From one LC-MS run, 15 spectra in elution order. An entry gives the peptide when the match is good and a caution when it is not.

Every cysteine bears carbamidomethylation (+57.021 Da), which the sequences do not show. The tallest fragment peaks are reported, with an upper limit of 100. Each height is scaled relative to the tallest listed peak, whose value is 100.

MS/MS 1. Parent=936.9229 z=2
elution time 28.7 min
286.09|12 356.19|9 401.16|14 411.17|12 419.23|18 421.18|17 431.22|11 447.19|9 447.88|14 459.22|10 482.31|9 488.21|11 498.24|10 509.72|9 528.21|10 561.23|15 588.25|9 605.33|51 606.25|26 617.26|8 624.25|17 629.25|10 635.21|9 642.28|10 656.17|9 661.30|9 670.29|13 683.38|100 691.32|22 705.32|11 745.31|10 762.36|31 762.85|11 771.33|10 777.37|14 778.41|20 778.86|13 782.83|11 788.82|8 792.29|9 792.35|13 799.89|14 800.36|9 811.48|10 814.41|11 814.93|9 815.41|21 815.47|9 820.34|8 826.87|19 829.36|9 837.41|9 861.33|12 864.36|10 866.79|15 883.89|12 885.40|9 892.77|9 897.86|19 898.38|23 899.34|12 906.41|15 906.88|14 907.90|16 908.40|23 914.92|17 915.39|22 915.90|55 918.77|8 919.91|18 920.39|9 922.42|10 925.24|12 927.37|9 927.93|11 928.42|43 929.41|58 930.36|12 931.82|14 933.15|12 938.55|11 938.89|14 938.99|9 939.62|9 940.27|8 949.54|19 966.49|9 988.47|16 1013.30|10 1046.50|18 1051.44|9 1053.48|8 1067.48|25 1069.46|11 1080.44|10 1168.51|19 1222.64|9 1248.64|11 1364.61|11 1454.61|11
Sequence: no confident match

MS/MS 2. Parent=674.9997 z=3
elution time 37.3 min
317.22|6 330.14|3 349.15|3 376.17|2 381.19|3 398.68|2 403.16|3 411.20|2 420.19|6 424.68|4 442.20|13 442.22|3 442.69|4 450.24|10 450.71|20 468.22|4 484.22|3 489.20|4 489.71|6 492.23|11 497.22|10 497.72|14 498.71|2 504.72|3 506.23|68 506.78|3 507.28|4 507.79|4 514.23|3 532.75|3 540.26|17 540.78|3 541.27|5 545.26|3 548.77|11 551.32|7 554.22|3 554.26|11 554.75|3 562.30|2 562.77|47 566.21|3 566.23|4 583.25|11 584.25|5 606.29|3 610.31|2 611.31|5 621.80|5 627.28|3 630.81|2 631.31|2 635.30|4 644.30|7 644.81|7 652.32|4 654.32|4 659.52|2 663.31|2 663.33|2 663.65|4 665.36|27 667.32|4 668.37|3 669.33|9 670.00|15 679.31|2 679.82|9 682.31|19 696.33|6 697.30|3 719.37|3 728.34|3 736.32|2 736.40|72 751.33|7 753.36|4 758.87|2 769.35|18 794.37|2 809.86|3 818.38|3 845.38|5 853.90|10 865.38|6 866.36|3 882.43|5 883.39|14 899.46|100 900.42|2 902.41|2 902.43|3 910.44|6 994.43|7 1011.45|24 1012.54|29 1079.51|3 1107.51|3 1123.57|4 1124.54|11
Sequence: KDH[Oxidation]ADVSNQLYANYAIGK
Posterior probability: 65%
Close rivals: -
Marked peaks: y3 (317.22) | int. SNQ (330.14) | int. YAN (349.15) | b7-H2O^2 (376.17) | int. ANYA (420.19) | b8^2 (442.20) | y8^2 (450.24) | b4 (468.22) | b9-H2O^2 (497.22) | b9-NH3^2 (497.72) | b9^2 (506.23) | y9^2 (506.78) | y5 (551.32) | b10-NH3^2 (554.26) | y10-NH3^2 (562.30) | b10^2 (562.77) | b5-NH3 (566.21) | b5 (583.25) | b11-H2O^2 (635.30) | b11^2 (644.30) | b11^2 M+1 (644.81) | a6 (654.32) | y6 (665.36) | precursor-NH3^3 (669.33) | b12^2 (679.82) | b6 (682.31) | y7-NH3 (719.37) | b13-NH3^2 (728.34) | y7 (736.40) | b7-H2O (751.33) | b7 (769.35) | b14-NH3^2 (809.86) | b14^2 (818.38) | b15-NH3^2 (845.38) | b15^2 (853.90) | b8-H2O (865.38) | b8-NH3 (866.36) | y8-NH3 (882.43) | b8 (883.39) | y8 (899.46) | b16^2 (910.44) | b9-NH3 (994.43) | b9 (1011.45) | y9 (1012.54) | b10-NH3 (1107.51) | y10-NH3 (1123.57) | b10 (1124.54)

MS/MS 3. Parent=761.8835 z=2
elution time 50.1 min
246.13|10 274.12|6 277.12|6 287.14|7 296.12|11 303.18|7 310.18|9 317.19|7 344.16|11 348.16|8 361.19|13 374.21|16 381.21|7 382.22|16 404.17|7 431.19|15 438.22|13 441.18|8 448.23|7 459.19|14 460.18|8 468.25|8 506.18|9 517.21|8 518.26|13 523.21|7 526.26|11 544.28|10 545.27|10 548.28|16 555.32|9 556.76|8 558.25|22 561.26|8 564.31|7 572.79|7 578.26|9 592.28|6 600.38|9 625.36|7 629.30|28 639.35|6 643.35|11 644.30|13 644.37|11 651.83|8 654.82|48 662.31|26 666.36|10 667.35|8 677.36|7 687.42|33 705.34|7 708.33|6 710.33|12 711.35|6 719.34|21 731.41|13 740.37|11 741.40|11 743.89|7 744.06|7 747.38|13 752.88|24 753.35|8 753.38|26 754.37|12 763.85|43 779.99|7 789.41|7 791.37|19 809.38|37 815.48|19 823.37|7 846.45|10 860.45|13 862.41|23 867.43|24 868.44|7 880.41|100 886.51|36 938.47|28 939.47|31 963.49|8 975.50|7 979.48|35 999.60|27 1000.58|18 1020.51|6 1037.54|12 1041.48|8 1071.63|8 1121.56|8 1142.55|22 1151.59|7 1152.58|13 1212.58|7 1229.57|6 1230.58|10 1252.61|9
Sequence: ITPS[Dehydrated]YVAFTAEGER
Posterior probability: 70%
Close rivals: IT[Dehydrated]PSYVAFTAEGER [10%]
The peaks do not settle the modification site.
Marked peaks, taking the likeliest candidate: y2-NH3 (287.14) | y3-NH3 (344.16) | y3 (361.19) | b4 (381.21) | int. TPS[Dehydrated]Y (431.19) | b5-H2O (526.26) | b5 (544.28) | y5 (561.26) | b6 (643.35) | y6-H2O (644.30) | y12^2 (654.82) | y6 (662.31) | y13^2 (705.34) | precursor-H2O^2 (752.88) | precursor-H2O^2 M+1 (753.38) | y7-H2O (791.37) | y7 (809.38) | y8-H2O (862.41) | y8 (880.41) | y9 (979.48) | y10 (1142.55)

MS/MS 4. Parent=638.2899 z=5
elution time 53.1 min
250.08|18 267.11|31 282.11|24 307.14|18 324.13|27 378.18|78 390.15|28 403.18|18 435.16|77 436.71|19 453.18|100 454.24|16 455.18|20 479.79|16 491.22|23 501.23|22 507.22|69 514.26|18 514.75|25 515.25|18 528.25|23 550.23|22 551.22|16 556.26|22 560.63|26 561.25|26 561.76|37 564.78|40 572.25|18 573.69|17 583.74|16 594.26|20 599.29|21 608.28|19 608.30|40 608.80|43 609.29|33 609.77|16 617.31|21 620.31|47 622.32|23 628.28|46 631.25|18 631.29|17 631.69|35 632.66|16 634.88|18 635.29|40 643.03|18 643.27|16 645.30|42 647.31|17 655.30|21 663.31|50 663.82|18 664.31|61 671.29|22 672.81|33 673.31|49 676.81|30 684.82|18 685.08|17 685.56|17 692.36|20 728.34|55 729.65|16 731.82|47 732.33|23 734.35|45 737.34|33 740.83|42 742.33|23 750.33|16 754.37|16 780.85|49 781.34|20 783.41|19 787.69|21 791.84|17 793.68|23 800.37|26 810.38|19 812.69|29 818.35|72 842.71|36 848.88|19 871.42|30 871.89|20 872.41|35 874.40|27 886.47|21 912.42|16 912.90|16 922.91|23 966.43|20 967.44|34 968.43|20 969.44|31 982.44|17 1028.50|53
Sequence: no confident match

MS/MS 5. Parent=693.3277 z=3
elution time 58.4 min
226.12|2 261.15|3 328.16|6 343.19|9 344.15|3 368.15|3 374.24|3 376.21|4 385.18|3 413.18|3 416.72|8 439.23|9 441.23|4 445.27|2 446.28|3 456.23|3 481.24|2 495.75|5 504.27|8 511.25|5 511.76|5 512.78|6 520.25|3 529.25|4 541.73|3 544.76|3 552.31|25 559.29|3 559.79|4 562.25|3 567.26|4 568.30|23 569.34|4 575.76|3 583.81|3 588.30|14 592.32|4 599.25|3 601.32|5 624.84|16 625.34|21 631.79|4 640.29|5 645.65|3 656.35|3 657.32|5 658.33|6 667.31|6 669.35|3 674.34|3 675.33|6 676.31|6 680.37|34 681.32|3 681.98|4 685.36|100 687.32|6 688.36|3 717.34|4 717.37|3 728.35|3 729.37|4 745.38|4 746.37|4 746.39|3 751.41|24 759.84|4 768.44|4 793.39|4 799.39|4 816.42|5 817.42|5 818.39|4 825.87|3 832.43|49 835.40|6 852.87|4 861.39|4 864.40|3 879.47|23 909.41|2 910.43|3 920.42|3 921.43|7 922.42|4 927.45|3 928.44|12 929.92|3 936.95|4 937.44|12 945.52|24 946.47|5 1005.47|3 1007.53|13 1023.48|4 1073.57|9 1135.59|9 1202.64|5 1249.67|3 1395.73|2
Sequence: no confident match

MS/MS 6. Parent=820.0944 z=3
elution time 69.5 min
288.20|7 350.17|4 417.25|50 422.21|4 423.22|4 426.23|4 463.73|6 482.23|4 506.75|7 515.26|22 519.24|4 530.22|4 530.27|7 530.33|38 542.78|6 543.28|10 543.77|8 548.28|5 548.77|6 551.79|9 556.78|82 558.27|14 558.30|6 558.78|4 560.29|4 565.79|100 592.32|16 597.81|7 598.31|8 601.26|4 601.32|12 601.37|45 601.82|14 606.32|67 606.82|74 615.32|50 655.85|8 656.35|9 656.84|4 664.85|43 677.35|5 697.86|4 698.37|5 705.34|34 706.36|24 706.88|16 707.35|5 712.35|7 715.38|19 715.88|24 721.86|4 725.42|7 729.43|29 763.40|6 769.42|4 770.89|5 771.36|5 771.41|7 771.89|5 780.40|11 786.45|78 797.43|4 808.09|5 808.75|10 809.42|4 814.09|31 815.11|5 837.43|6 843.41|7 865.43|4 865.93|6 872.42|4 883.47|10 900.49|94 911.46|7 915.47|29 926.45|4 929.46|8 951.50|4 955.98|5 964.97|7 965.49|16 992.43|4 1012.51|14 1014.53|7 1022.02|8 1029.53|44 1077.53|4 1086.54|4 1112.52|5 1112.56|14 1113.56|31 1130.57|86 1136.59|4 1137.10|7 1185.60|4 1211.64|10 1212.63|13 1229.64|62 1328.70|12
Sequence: SVYAHFPINTVVTENGQAVE[Methyl]IR
Posterior probability: 65%
Close rivals: -
Marked peaks: y2 (288.20) | b3 (350.17) | b9-NH3^2 (506.75) | b9^2 (515.26) | int. YAHF (519.24) | a5 (530.27) | y4 (530.33) | b10-H2O^2 (556.78) | b5 (558.27) | b10^2 (565.79) | y5 (601.37) | b11-H2O^2 (606.32) | b11-NH3^2 (606.82) | b11^2 (615.32) | b12-H2O^2 (655.85) | b12-NH3^2 (656.35) | b12^2 (664.85) | b6 (705.34) | b13-NH3^2 (706.88) | b13^2 (715.38) | b13^2 M+1 (715.88) | y6 (729.43) | y14-H2O^2 (763.40) | y7-NH3 (769.42) | b14-H2O^2 (770.89) | y7 (786.45) | precursor-H2O^3 (814.09) | b16^2 (865.43) | b16^2 M+1 (865.93) | y8-NH3 (883.47) | y8 (900.49) | b8 (915.47) | b17^2 (929.46) | b18-H2O^2 (955.98) | b18^2 (964.97) | b9-NH3 (1012.51) | b19^2 (1014.53) | b9 (1029.53) | b20-NH3^2 (1077.53) | b10-H2O (1112.56) | b10-NH3 (1113.56) | b10 (1130.57) | y20^2 (1136.59) | b11-H2O (1211.64) | y11-NH3 (1212.63) | b11 (1229.64) | b12 (1328.70)

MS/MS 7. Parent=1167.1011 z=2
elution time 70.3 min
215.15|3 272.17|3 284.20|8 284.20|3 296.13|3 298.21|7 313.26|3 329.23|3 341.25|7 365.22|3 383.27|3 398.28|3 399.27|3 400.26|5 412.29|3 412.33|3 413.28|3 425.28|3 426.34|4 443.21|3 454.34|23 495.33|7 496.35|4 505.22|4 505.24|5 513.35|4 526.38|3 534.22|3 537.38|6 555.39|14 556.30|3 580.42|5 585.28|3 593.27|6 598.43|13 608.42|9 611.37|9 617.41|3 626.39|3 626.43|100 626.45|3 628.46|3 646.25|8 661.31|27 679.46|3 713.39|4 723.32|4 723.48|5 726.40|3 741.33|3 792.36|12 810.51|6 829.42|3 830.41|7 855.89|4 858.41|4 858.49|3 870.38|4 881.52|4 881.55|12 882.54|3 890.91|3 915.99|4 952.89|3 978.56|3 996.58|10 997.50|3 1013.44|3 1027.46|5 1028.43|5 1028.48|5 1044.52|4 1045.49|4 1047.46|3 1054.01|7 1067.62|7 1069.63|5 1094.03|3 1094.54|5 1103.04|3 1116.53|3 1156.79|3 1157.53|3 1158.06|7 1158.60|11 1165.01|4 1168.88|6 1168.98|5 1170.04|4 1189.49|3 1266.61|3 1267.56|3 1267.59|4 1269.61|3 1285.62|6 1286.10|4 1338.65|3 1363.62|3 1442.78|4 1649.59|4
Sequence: K[Methyl]VVITAPSADAPMFVMGVNEDK
Posterior probability: 85%
Close rivals: -
Marked peaks: a3 (313.26) | b3 (341.25) | a4 (426.34) | b4 (454.34) | y4 (505.22) | b5-H2O (537.38) | b5 (555.39) | a6 (598.43) | b6-H2O (608.42) | b6 (626.43) | y6 (661.31) | b14-NH3^2 (713.39) | b7 (723.48) | y7 (792.36) | b8 (810.51) | b9 (881.55) | b10-H2O (978.56) | b10 (996.58) | b11 (1067.62) | b21^2 (1094.03) | b21^2 M+1 (1094.54) | precursor-NH3^2 (1158.60) | y11 (1266.61) | b14 (1442.78)

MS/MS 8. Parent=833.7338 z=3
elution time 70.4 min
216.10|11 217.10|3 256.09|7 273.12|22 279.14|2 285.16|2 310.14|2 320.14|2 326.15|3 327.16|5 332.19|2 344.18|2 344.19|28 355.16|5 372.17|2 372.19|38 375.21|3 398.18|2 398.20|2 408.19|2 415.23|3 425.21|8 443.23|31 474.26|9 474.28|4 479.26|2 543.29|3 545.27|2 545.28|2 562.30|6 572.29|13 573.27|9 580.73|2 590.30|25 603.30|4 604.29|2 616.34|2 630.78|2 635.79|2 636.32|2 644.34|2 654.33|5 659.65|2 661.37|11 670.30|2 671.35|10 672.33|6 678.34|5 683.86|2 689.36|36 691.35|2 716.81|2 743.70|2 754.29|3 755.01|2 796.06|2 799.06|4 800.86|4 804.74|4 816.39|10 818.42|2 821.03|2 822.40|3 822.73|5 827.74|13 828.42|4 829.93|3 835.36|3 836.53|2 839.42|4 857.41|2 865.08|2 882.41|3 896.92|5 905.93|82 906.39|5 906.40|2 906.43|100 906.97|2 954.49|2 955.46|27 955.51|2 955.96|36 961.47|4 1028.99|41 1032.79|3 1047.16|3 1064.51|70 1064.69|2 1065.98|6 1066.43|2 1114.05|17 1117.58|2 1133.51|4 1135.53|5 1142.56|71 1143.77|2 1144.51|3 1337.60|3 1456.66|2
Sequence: SQGVAFVPISGWHGDNMIEPTEK
Posterior probability: 99%
Close rivals: -
Marked peaks: b2 (216.10) | b3-NH3 (256.09) | b3 (273.12) | int. QGV (285.16) | a4 (344.19) | b4-NH3 (355.16) | b4 (372.19) | int. GVAF (375.21) | a5 (415.23) | b5-H2O (425.21) | b5 (443.23) | y4 (474.26) | b6-H2O (572.29) | b6-NH3 (573.27) | b6 (590.30) | y5 (603.30) | y11^2 (635.79) | a7 (661.37) | b7-H2O (671.35) | b7-NH3 (672.33) | int. PISGWH (678.34) | b13^2 (683.86) | b7 (689.36) | y14^2 (800.86) | precursor-H2O^3 (827.74) | y15^2 (857.41) | y16-H2O^2 (896.92) | y16^2 (905.93) | y16^2 M+1 (906.43) | y17^2 (955.46) | y17^2 M+1 (955.96) | y8 (961.47) | y18^2 (1028.99) | y19^2 (1064.51) | y20^2 (1114.05) | y10 (1133.51) | y21^2 (1142.56) | y12 (1456.66)

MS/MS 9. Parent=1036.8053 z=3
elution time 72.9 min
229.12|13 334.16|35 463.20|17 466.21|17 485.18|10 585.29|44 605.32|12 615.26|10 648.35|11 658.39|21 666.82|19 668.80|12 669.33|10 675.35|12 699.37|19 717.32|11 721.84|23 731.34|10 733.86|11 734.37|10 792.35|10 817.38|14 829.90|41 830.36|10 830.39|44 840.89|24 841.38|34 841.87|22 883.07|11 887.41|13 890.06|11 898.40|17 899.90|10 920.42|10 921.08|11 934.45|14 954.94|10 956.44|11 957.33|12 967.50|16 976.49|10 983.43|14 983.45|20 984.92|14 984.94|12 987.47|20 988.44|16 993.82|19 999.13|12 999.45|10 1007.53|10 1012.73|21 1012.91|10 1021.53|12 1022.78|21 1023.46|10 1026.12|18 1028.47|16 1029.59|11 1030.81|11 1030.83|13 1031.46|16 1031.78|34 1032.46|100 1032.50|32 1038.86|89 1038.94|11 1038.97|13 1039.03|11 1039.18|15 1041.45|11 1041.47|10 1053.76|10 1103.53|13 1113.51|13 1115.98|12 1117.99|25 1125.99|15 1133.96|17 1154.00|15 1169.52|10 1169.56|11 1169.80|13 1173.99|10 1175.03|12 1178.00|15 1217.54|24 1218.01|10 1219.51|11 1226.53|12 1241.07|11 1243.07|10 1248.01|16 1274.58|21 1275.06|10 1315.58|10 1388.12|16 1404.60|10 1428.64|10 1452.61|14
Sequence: no reliable match

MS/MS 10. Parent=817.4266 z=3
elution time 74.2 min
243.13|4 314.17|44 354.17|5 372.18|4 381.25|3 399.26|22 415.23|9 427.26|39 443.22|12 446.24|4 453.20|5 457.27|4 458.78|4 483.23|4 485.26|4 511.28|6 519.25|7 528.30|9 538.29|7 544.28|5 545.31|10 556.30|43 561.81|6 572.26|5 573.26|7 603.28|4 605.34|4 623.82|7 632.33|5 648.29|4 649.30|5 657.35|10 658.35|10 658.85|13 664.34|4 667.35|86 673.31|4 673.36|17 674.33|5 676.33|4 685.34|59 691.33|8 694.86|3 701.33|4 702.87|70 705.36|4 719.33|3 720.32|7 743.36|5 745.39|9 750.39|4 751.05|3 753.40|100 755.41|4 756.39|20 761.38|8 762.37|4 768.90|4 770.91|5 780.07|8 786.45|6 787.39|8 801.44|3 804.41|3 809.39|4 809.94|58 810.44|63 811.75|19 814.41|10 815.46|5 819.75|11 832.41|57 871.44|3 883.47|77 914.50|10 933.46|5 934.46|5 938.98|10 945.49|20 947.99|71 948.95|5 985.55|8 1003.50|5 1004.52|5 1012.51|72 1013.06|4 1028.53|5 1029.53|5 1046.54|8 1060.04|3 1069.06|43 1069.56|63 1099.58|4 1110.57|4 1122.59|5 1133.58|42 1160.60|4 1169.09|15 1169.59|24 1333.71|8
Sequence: unknown

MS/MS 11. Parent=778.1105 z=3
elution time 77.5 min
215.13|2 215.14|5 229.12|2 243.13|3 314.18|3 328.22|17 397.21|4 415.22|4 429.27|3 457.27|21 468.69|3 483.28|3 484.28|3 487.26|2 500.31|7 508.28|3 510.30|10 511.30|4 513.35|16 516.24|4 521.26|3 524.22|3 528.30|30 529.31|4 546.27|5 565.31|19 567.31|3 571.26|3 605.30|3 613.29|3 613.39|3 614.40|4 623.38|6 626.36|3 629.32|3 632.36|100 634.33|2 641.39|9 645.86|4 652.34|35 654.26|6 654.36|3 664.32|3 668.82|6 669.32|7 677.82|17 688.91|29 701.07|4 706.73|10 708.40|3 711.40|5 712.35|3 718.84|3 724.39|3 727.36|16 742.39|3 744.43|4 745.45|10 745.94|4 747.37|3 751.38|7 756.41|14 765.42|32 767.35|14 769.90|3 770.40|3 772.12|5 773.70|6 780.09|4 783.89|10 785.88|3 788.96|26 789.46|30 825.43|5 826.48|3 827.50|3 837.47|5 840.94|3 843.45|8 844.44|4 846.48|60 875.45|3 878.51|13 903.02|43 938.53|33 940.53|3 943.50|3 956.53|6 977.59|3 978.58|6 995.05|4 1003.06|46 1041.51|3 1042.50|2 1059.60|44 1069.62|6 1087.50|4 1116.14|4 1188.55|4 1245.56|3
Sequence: no peptide assigned

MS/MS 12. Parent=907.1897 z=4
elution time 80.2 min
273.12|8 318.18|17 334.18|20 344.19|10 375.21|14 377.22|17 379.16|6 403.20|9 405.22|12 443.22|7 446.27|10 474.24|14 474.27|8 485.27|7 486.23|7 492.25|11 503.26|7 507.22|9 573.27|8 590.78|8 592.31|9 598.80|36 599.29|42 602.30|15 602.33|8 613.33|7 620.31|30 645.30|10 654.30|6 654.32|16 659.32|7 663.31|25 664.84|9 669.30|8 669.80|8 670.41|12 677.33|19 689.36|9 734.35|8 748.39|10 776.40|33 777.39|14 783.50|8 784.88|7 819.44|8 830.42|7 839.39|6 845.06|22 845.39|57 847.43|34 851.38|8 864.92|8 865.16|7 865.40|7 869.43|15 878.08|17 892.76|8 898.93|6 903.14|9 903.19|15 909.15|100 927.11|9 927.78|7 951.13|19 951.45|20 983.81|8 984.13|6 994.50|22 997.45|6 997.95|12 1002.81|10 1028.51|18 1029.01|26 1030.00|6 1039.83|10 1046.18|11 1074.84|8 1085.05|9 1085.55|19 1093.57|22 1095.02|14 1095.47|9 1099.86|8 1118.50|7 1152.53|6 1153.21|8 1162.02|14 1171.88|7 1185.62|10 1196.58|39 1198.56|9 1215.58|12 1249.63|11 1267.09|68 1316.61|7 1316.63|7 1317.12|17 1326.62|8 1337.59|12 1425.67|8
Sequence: no peptide assigned

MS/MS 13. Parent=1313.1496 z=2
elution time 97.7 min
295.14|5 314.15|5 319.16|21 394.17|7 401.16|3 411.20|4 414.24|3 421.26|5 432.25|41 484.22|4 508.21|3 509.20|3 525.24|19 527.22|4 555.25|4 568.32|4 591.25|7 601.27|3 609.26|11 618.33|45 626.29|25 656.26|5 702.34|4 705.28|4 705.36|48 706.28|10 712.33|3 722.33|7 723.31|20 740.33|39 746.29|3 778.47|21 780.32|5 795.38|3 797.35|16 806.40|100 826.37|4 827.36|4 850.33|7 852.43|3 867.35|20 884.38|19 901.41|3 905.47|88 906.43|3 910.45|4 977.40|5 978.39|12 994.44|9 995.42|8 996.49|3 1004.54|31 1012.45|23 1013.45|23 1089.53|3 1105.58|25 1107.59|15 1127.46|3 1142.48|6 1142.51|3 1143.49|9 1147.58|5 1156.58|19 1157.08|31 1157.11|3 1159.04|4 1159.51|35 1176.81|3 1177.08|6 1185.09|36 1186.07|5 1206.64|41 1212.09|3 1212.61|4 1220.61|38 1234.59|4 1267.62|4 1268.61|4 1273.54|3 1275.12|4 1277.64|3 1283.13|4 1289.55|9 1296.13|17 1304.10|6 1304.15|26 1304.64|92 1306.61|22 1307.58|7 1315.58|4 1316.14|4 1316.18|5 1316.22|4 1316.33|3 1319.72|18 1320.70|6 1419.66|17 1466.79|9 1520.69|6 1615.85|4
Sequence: ANAGPNTNGSQFFITTVVTSWLDGK
Posterior probability: 99%
Close rivals: -
Marked peaks: int. FF (295.14) | b4 (314.15) | y3 (319.16) | b5-NH3 (394.17) | b5 (411.20) | y4-H2O (414.24) | y4 (432.25) | int. PNTNG (484.22) | b6-NH3 (508.21) | b6 (525.24) | b7-NH3 (609.26) | y5 (618.33) | b7 (626.29) | y6 (705.36) | b8-H2O (722.33) | b8-NH3 (723.31) | b8 (740.33) | b9-NH3 (780.32) | b9 (797.35) | y7 (806.40) | b10-NH3 (867.35) | b10 (884.38) | y8 (905.47) | b11-H2O (994.44) | b11-NH3 (995.42) | y9 (1004.54) | b11 (1012.45) | b11 M+1 (1013.45) | y10 (1105.58) | b12-NH3 (1142.48) | y21-H2O^2 (1147.58) | y21^2 (1156.58) | y21^2 M+1 (1157.08) | b12 (1159.51) | y22^2 (1185.09) | y11 (1206.64) | y23-NH3^2 (1212.09) | y23^2 (1220.61) | y24-H2O^2 (1268.61) | y24^2 (1277.64) | b13-NH3 (1289.55) | precursor-H2O^2 (1304.15) | precursor-NH3^2 (1304.64) | y12 (1319.72) | b14 (1419.66) | y13 (1466.79) | b15 (1520.69)

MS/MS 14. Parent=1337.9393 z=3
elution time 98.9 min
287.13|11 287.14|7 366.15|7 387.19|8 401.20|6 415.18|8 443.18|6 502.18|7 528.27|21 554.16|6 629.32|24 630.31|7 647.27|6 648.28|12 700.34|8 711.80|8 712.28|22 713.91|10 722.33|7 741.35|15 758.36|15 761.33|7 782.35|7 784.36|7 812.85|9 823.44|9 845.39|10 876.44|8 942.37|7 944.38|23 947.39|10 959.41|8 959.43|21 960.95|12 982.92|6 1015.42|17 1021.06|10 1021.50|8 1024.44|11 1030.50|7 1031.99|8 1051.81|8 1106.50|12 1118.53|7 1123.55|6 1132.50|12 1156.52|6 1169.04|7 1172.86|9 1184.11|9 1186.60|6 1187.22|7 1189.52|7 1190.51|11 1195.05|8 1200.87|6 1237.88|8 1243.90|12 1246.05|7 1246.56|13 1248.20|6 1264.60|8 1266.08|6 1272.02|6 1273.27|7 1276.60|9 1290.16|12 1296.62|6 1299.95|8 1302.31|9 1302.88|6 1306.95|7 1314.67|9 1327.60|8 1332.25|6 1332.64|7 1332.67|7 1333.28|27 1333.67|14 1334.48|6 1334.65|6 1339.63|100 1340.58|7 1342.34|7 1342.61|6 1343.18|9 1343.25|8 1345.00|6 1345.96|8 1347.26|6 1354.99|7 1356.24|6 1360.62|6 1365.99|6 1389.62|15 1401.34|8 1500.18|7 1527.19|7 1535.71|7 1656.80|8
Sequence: none found

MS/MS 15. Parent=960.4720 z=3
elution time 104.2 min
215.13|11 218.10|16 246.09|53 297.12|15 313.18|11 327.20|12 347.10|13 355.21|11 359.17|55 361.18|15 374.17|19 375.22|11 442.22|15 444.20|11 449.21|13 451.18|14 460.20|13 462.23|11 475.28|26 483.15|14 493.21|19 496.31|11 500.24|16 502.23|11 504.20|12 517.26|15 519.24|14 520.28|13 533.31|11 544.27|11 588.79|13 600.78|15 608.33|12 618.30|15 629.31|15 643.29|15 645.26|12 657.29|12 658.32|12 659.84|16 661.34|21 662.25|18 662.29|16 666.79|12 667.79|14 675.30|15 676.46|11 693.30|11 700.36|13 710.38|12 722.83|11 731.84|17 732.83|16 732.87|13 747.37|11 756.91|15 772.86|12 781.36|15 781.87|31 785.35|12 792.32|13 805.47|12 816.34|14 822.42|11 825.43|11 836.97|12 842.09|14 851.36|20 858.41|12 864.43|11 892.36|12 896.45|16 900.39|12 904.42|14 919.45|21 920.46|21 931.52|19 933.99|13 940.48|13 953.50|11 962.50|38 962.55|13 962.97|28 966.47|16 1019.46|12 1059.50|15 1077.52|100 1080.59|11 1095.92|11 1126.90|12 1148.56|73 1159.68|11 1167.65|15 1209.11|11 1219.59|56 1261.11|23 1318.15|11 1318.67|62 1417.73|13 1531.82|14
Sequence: NMITGTSQADCAVLVVAAGTGE[Dehydrated]FEAGISK
Posterior probability: 20%
Close rivals: NMITGTSQADCAVLVVAAGTGEFE[Dehydrated]AGISK [20%]
The peaks do not settle the modification site.
Marked peaks, taking the likeliest candidate: a2 (218.10) | b2 (246.09) | int. ADC (347.10) | b3 (359.17) | b4-H2O (442.22) | y5 (475.28) | b6 (618.30) | y14^2 (659.84) | y15-H2O^2 (700.36) | y16-H2O^2 (756.91) | b9 (904.42) | y9 (919.45) | y9 M+1 (920.46) | b10 (1019.46) | y11-H2O (1059.50) | y11 (1077.52) | y12 (1148.56) | y13 (1219.59) | y26^2 (1261.11) | y14 (1318.67) | y15 (1417.73)

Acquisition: Taxon: Adineta vaga. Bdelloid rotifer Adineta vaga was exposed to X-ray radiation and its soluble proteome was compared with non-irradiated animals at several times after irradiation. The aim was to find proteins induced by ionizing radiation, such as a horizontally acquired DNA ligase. Sample conditions: material: whole animal soluble protein extract. Digestion of the proteins employed trypsin. Instrument for these spectra: timsTOF Pro.